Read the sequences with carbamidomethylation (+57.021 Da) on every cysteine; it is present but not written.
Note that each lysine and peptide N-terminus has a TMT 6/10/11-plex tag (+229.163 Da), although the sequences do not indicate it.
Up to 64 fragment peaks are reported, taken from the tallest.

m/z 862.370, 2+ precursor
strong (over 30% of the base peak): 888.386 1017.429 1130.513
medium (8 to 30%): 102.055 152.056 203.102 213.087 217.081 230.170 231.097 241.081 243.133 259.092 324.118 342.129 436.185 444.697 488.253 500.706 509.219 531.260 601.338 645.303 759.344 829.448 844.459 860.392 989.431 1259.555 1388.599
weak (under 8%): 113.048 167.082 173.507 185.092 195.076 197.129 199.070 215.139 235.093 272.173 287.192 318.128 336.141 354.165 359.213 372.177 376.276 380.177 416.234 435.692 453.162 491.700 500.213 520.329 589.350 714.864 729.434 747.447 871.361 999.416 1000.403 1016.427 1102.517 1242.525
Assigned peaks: b_7 (1017.429) | b_6 (888.386) | b_8 (1130.513) | internal-ET (231.097) | b_5 (759.344) | b_9 (1259.555) | y_2-H2O (217.081) | b_3 (531.260) | internal-EE (259.092) | internal-EE-H2O (241.081) | imm E (102.055) | b_4 (645.303) | internal-EL (243.133) | a_7 (989.431) | internal-ET-H2O (213.087) | whole tag (230.170) | a_6 (860.392) | internal-ET-CO (203.102) | b_10 (1388.599) | b_7-NH3 (1000.403) | internal-EL-CO (215.139) | b_2 (416.234) | a_8 (1102.517) | y_3-H2O (318.128) | internal-EEL (372.177) | b_6-NH3 (871.361) | y_3 (336.141) | b_7-H2O (999.416) | b_1 (287.192) | y_2 (235.093) | internal-EEL-H2O (354.165) | b_9-NH3 (1242.525)
Proposed sequence: GEDNNEELEETES
Estimated probability: 0.99
Chemical formula: C65[13C]4H107N16[15N]O34; Intensity explained: 66%; Bonds covered: 11 of 12; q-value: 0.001

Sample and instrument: In terms of species, the sample is from Homo sapiens. Sample details: material: pituitary tumour tissue; clinical group: non-functioning pituitary tumour; extract: TiO2 phosphopeptide enrichment; tmt channels: non-invasive/non-recurrent (126), invasive (127, 129), recurrent (130); fraction: bRPLC fraction 4. Cleavage enzyme: trypsin. Instrument: LTQ Orbitrap, HCD.